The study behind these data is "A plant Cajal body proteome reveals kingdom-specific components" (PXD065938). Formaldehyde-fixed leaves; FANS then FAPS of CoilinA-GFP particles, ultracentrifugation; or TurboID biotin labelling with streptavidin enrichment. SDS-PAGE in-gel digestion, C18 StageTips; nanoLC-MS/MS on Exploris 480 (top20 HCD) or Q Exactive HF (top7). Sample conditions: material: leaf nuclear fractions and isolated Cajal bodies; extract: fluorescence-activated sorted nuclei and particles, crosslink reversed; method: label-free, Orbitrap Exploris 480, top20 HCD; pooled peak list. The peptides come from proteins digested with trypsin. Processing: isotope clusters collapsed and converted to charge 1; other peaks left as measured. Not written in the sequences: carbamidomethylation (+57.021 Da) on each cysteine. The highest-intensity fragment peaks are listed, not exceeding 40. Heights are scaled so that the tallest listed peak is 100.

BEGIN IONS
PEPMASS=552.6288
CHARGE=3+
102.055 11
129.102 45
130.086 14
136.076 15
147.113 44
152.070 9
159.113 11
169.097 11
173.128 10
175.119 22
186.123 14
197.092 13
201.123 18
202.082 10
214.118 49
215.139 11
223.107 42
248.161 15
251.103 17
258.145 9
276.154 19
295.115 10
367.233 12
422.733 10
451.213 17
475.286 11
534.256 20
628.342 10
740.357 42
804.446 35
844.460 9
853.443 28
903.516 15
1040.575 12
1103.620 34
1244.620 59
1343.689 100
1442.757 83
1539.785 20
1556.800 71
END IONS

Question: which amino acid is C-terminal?
K (lysine).

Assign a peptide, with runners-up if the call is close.
VNVVERPASNDLNTK
Reliability: 0.99

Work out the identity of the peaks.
{"E immonium": 102.06, "y1-H2O": 129.10, "y1-NH3": 130.09, "y1": 147.11, "PA internal": 169.10, "a2": 186.12, "b2-NH3": 197.09, "SN internal": 202.08, "b2": 214.12, "y2": 248.16, "y4": 475.29, "y11": 1244.62, "y12": 1343.69, "y13": 1442.76, "y14-NH3": 1539.79, "y14": 1556.80}

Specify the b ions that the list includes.
b2.

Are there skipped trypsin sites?
No missed cleavages.

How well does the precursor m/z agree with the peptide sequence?
The expected m/z is 552.6286, making the error +0.4 ppm.